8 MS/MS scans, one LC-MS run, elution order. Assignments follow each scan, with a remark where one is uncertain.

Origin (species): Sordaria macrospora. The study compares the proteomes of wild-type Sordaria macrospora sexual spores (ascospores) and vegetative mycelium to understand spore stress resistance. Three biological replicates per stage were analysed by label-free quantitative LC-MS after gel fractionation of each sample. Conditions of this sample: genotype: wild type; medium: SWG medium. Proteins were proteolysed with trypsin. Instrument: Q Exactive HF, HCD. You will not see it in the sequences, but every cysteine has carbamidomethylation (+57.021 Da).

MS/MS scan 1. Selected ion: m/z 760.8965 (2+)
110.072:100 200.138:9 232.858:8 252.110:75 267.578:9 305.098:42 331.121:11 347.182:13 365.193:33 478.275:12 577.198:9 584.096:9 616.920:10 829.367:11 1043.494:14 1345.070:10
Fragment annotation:
y8	829.367
y10 +TL	1043.494
b2 +HN	252.110
b3 +I	365.193
b4 +L	478.275
b3-H2O	347.182
imm. H	110.072
Proposed peptide: HNILTLHSSANEGK (90%)

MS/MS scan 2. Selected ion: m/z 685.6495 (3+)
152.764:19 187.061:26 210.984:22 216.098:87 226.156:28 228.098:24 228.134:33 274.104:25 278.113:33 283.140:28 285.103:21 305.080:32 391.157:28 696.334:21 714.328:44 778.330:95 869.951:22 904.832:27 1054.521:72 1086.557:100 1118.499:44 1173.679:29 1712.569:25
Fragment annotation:
y6	778.330
y9 +PKD	1118.499
y12^2 +TTA	696.334
b3 +DGT	274.104
y6-CH4SO	714.328
Proposed peptide: DGTYNLTTAPKDPEEM[+15.9949]EK (60%)

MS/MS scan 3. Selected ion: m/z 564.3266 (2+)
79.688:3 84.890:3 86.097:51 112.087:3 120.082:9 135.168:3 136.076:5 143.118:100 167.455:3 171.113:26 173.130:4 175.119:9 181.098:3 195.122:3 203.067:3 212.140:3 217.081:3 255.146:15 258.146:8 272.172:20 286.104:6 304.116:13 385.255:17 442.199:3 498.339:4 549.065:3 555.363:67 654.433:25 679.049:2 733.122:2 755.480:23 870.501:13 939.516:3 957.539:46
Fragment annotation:
y1 +R	175.119
y2 +P	272.172
y3 +L	385.255
y4 +L	498.339
y5 +G	555.363
y6 +V	654.433
y7 +T	755.480
y8 +D	870.501
y9 +S	957.539
b2 +GI	171.113
b3 +S	258.146
y2-NH3	255.146
a2	143.118
internal SD	203.067
internal DT	217.081
internal SDT-H2O	286.104
internal SDT	304.116
imm. L/I	86.097
imm. R-NH3	112.087
Proposed peptide: GISDTVGLLPR (99%)

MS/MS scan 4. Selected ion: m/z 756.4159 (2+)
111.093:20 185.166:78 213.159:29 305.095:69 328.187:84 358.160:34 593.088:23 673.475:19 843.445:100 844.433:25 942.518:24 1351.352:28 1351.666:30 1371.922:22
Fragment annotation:
y7	843.445
y8 +V	942.518
b2 +VL	213.159
b3 +D	328.187
a2	185.166
internal DLE	358.160
Proposed peptide: VLDLEVPEEELVK (90%)

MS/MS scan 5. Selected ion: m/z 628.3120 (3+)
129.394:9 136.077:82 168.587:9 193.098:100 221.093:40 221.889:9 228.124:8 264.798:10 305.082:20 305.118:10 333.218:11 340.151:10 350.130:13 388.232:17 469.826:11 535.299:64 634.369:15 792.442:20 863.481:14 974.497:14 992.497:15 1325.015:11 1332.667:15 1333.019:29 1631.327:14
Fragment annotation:
y3 +VNR	388.232
y4 +F	535.299
y5 +V	634.369
y7 +GT	792.442
y8 +A	863.481
y9 +E	992.497
b2 +GY	221.093
b3 +E	350.130
y9-H2O	974.497
y12-NH3	1332.667
a2	193.098
imm. Y	136.077
Proposed peptide: GYELAEEVEAGTVFVNR (99%)

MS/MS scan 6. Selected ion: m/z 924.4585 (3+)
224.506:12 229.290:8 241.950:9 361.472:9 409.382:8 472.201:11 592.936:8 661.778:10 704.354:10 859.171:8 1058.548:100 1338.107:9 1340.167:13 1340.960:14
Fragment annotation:
y6	704.354
y10	1058.548
b4	472.201
Proposed peptide: EDVQIGQQDLLNM[+15.9949]NVPGSITEEGIR (60%)

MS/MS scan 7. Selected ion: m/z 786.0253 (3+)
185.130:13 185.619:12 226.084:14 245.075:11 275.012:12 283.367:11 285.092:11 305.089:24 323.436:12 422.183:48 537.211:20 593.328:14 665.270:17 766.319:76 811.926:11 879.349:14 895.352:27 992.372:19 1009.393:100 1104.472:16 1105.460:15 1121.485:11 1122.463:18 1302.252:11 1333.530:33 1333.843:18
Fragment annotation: none
Proposed peptide: unassigned

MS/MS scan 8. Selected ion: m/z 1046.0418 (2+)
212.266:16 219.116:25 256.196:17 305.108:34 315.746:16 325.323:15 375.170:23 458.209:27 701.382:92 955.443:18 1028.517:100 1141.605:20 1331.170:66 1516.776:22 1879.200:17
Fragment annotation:
y6	701.382
y9 +PET	1028.517
y10 +L	1141.605
y13 +IDF	1516.776
b3 +M[+15.9949]VQ	375.170
b4-H2O	458.209
a2	219.116
Proposed peptide: M[+15.9949]VQTVIDFLPETPNLETK (90%)